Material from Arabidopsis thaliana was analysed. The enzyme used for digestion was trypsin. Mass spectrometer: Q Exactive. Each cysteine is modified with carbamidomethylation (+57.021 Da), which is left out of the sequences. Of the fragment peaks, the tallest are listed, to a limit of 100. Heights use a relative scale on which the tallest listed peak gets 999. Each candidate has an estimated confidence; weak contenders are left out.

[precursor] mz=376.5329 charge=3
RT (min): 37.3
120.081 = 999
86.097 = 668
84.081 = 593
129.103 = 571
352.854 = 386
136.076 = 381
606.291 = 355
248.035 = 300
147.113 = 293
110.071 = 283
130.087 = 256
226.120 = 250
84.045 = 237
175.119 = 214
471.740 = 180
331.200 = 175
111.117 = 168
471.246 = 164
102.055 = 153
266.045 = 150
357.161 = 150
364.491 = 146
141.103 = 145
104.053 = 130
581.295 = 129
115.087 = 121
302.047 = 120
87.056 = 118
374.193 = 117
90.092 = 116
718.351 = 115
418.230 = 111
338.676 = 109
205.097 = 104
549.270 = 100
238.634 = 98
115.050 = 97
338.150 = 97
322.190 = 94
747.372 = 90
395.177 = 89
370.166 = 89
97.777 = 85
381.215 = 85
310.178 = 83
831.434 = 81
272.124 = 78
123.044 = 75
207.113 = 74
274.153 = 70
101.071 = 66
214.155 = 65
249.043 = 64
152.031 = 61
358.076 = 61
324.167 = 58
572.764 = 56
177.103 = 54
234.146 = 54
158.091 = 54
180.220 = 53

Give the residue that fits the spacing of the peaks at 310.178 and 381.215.
The gap comes to 71.037. The residue that fits is alanine (A), residue mass 71.037.

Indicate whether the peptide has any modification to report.
Nope.

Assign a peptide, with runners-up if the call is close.
APQLHAEAYK (99%)

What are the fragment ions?
y1 147.11, y2 310.18, y3 381.22, y5 581.30, y6 718.35, y7 831.43, y9(3+) 352.85, b5(2+) 274.15, b7 747.37, b7(2+) 374.19, y1-H2O 129.10, y1-NH3 130.09, y8-H2O(2+) 471.25, y8-NH3(2+) 471.74, a2 141.10, AEA internal 272.12, LHA internal 322.19, E-H2O immonium 84.05, K-NH3 immonium 84.08, L/I immonium 86.10, Q immonium 101.07, E immonium 102.06, H immonium 110.07, Y immonium 136.08